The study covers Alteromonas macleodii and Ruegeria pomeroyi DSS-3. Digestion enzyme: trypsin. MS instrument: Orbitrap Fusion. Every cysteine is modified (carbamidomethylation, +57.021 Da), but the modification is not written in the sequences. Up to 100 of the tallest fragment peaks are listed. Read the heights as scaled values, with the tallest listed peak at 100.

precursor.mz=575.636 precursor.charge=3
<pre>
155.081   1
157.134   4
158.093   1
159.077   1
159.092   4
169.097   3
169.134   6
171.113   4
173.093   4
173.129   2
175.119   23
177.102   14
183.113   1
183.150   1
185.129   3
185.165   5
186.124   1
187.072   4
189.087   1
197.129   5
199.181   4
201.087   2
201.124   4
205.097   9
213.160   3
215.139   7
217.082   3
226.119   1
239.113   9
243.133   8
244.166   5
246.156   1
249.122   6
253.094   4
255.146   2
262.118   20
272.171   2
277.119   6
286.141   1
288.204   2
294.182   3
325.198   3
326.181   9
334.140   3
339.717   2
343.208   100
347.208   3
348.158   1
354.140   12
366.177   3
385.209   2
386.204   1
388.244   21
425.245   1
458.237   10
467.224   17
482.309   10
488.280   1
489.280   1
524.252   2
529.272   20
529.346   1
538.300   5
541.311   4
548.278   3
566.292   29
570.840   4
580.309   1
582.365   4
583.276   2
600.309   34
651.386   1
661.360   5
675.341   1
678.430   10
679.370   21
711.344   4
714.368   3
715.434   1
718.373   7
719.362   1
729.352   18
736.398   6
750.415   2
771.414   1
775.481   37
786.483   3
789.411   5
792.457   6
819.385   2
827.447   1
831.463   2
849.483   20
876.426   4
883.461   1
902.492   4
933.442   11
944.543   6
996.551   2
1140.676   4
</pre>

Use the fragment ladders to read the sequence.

The precursor at m/z 575.636 with charge 3+ has a neutral mass of 1723.886 Da.

y series from the C-terminal end, starting value H2O + H+ (19.018):
y1 175.119: +156.101 = R
y2 246.156: +71.037 = A
y3 343.208: +97.052 = P
y4 458.237: +115.029 = D
y5 529.272: +71.035 = A
y6 600.309: +71.037 = A
y7 729.352: +129.043 = E
y8 876.426: +147.074 = F
y9 933.442: +57.016 = G
Delta (MH+ - last y): 791.45 = residues not identified by this step

b series | from N-terminus | start H+ (1.007):
b2 239.113: +238.106 = a mass that would fit H + T
b3 354.140: +115.027 = D
b4 467.224: +113.084 = L/I
b5 566.292: +99.068 = V
b6 679.370: +113.078 = L/I
b7 792.457: +113.087 = L/I
b8 849.483: +57.026 = G
b9 996.551: +147.068 = F

Partial sequence: <238.106>DLVLLGFEAADPAR. Leu and Ile weigh the same, so both are written L.

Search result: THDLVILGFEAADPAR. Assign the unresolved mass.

- TH: calculated 238.107, observed 238.106
Total: 1723.889 Da calculated, 1723.886 Da from the precursor.

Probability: 0.99
Assignments: 175.119 y1+ +R; 246.156 y2+ +A; 343.208 y3+ +P; 458.237 y4+ +D; 529.272 y5+ +A; 600.309 y6+ +A; 729.352 y7+ +E; 876.426 y8+ +F; 933.442 y9+ +G; 580.309 y11++ +IL; 239.113 b2+ +TH; 354.140 b3+ +D; 467.224 b4+ +L; 566.292 b5+ +V; 679.370 b6+ +I; 792.457 b7+ +L; 849.483 b8+ +G; 425.245 b8++; 996.551 b9+ +F; 158.093 y1-NH3+; 325.198 y3-H2O+; 326.181 y3-NH3+; 711.344 y7-H2O+; 548.278 b5-H2O+; 661.360 b6-H2O+; 538.300 a5+; 651.386 a6+; 159.077 internal AD-CO; 169.097 internal PA; 171.113 internal LG; 173.093 internal EA-CO; 177.102 internal GF-CO; 185.165 internal LV-CO; 187.072 internal AD; 201.087 internal EA; 205.097 internal GF; 213.160 internal LV; 249.122 internal FE-CO; 253.094 internal HD; 277.119 internal FE; 334.140 internal GFE; 348.158 internal FEA; 366.177 internal HDL